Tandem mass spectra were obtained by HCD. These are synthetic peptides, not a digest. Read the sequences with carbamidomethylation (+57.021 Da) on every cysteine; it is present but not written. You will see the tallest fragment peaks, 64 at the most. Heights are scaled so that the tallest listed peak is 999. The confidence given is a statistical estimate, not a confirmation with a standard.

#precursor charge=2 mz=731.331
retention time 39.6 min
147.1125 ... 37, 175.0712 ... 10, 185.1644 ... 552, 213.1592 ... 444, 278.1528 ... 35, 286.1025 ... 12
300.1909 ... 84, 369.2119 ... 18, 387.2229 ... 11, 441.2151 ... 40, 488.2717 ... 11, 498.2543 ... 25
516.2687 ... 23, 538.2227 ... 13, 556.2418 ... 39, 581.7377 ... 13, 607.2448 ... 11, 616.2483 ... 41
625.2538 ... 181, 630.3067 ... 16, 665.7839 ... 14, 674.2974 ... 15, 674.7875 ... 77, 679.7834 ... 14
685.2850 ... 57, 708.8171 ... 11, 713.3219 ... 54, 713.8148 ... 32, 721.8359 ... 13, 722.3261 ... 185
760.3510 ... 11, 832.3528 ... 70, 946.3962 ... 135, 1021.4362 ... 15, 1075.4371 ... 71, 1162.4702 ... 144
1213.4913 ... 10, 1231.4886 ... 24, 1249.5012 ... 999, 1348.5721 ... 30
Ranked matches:
  LVSSENFEDYMK | high
Molecular formula: C64H96N14O23S
Theoretical neutral mass: 1460.6493 Da
Order not shown by the fragments: none
Peak assignments:
- y_10, 1249.5012
- a_2, 185.1644
- b_2, 213.1592
- p-H2O(2+), 722.3261
- y_10(2+), 625.2538
- y_9, 1162.4702
- y_7, 946.3962
- b_3, 300.1909
- y_11(2+), 674.7875
- y_8, 1075.4371
- y_6, 832.3528
- y_5, 685.2850
- y_10-H2O(2+), 616.2483
- y_3, 441.2151
- y_4, 556.2418
- y_1, 147.1125
- y_2, 278.1528
- y_11, 1348.5721
- b_5-H2O, 498.2543
- y_10-H2O, 1231.4886
- b_5, 516.2687
- b_4-H2O, 369.2119
- b_6, 630.3067
- b_9, 1021.4362
- y_11-H2O(2+), 665.7839
- y_8(2+), 538.2227
- y_9(2+), 581.7377
- b_4, 387.2229
- b_7-NH3, 760.3510
- a_5, 488.2717
- int SS, 175.0712